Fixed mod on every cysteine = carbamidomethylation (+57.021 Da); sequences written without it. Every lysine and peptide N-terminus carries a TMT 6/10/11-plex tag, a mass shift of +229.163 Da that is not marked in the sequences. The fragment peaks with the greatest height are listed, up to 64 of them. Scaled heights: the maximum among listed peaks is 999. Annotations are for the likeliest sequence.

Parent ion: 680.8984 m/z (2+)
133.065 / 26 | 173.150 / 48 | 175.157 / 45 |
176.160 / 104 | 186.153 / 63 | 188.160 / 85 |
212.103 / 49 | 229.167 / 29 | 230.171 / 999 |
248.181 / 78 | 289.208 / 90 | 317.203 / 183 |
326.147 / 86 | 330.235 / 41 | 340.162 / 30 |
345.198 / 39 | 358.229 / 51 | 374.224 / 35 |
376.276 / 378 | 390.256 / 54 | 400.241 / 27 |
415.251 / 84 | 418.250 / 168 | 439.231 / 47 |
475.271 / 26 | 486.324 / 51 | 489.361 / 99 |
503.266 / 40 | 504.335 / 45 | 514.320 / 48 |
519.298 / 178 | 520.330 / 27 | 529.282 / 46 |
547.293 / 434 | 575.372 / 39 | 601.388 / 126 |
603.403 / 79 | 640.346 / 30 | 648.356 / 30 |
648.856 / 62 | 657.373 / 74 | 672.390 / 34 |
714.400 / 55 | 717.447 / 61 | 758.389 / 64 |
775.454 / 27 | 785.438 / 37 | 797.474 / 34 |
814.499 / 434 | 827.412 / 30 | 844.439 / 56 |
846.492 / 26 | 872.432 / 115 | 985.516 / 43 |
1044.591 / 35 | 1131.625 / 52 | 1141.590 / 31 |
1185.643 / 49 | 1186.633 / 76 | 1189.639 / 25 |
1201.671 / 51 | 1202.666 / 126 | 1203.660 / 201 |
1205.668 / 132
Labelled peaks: 230.171 whole tag, 814.499 y5, 547.293 b3, 376.276 y1, 317.203 b1, 519.298 a3, 418.250 b2, 872.432 b6, 489.361 y2, 289.208 a1, 326.147 int PNN, 603.403 y3, 758.389 b5, 717.447 y4, 844.439 a6, 390.256 a2, 212.103 int PN, 439.231 int PNNL, 529.282 b3-H2O, 985.516 b7, 1044.591 y7, 672.390 parent-NH3^2, 797.474 y5-NH3, 400.241 b2-H2O
Leading candidate: STEPNNLK
P(correct): 99%
PTMs: only the fixed ones
Matched intensity: 62%
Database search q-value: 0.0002
Protein: Large ribosomal subunit protein eL28 (Rpl28, P41105)
Termini: one end was not made by the enzyme
Residues the ladder does not order: none

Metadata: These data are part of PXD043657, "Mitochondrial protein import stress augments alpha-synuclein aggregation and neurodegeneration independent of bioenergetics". The sample analysed here came from Mus musculus. Sample conditions: material: spinal cord, Triton X-100 insoluble fraction; extract: 0.5% Triton X-100 insoluble fraction. Proteolysis was carried out with trypsin. The spectra were recorded on Orbitrap Fusion Lumos.